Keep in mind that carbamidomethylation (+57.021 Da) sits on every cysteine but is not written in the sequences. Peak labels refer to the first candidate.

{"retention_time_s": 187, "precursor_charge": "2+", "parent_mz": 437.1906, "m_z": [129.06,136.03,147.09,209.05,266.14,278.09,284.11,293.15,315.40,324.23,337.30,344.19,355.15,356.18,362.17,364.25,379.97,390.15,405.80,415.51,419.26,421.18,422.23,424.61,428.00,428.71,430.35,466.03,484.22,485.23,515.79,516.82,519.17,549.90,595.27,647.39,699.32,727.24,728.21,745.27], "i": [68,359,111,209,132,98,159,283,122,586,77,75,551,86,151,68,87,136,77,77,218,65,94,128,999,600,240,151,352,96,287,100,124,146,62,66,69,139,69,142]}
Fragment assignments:
147.09 y1
284.11 y2
355.15 y3
484.22 y4
647.39 y5
324.23 y5^2+
390.15 b3
519.17 b4
727.24 b6
364.25 b6^2+
129.06 y1-H2O
266.14 y2-H2O
337.30 y3-H2O
745.27 y6-NH3
209.05 b2-H2O
362.17 a3
699.32 a6
428.00 precursor-H2O^2+
136.03 Imm-Y
356.18 y3 iso1
485.23 y4 iso1
728.21 b6 iso1
Best match: (-17.03)-QDYEAHK (confidence 99%)
Error: +0.2 ppm
Matched intensity: 62%
Protein's organism: Trypanosoma brucei
Observed mass: 872.367 Da
Stretches of unproven order: Q1-D2

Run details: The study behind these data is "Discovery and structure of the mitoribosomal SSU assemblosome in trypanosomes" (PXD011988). This one is from Trypanosoma brucei brucei TREU927. Proteins were proteolysed with trypsin. Acquisition instrument: LTQ Orbitrap Elite. Fragment m/z values are accurate only to about 0.5.